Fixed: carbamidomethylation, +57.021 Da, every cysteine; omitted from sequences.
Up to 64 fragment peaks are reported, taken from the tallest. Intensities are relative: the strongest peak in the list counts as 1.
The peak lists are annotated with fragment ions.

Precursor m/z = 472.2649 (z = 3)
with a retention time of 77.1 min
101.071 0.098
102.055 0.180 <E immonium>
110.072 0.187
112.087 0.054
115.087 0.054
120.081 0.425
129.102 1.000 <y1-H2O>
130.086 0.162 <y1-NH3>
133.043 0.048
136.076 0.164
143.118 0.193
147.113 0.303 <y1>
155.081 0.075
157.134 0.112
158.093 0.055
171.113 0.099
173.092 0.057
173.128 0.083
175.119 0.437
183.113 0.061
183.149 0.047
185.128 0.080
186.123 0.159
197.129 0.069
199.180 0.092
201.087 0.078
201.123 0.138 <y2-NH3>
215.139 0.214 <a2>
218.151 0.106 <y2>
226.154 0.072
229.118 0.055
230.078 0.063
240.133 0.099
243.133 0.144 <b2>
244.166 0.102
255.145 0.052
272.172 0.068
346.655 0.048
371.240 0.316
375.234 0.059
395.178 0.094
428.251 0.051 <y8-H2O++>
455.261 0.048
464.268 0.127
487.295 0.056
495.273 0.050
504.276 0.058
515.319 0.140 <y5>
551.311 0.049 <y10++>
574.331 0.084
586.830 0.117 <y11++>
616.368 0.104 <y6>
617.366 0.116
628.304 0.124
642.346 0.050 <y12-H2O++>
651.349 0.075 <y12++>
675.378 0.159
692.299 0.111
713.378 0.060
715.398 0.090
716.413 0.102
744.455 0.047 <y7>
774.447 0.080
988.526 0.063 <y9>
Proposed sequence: IEALN(deam)EKTPSLAK, 0.99
PTMs: deamidation on N5 | Calculated monoisotopic mass: 1413.7715 Da | Matched intensity: 37% | Taxon: Homo sapiens | Residues the ladder does not order: N5-E6, P9-L11

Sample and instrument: The analysed material came from Homo sapiens. The sample: strain: primary erythroid progenitor (CFU-E) cells; material: whole cell lysate; clinical group: healthy donor; treatment: unstimulated, growth factor deprived; method: label-free LC-MS/MS, Q Exactive. The enzyme used for digestion was trypsin. These are HCD spectra.